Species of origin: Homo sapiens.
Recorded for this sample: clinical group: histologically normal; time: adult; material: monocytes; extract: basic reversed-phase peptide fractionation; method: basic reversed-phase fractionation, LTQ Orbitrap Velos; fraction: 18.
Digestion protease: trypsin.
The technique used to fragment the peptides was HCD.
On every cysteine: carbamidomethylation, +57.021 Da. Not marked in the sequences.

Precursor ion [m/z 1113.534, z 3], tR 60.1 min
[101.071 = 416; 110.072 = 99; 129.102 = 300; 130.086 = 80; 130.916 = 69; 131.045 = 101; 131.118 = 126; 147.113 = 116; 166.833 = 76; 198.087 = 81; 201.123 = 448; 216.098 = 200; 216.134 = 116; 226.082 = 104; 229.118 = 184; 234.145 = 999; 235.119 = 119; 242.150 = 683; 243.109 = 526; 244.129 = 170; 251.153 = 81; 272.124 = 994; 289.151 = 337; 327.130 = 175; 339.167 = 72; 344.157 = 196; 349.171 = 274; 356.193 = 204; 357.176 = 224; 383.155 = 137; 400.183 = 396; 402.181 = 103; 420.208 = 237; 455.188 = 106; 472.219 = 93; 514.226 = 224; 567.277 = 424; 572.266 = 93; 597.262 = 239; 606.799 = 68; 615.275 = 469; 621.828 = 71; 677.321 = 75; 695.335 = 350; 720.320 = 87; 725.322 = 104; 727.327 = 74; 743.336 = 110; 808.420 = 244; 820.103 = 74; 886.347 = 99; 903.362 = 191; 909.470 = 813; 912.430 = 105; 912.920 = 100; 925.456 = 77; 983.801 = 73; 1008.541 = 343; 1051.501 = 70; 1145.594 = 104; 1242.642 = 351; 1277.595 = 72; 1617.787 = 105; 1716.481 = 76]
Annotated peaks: 147.11: y1, 234.15: y2, 349.17: y3, 420.21: y4, 567.28: y5, 695.34: y6, 808.42: y7, 909.47: y8, 1008.54: y9, 1145.59: y10, 1242.64: y11, 621.83: y11^2, 272.12: b2, 400.18: b3, 514.23: b4, 615.28: b5, 743.34: b6, 903.36: b7, 129.10: y1-18, 130.09: y1-17, 216.13: y2-18, 677.32: y6-18, 339.17: y6-18^2, 925.46: y17-18^2, 383.16: b3-17, 597.26: b5-18, 725.32: b6-18, 131.05: a1, 244.13: a2, 198.09: int. NT-18, 201.12: int. LS, 216.10: int. NT, 229.12: int. VE, 235.12: int. PH, 242.15: int. IQ, 243.11: int. QN, 251.15: int. HL, 344.16: int. QNT, 356.19: int. IQN, 402.18: int. QCL, 472.22: int. QNTQ, 101.07: Q immonium, 110.07: H immonium
Best hit: [Carbamyl]-DIQNTQCLLNVEHLSAGCPHVTLQFADSK
Reliability: secure
Monoisotopic mass: 3337.5820 Da
Intensity explained: 83%
Source protein: Staphylococcal nuclease domain-containing protein 1 (SND1, Q7KZF4)
Species: Homo sapiens
Observed mass: 3337.580 Da
Stretches of unproven order: D1-I2, L8-C18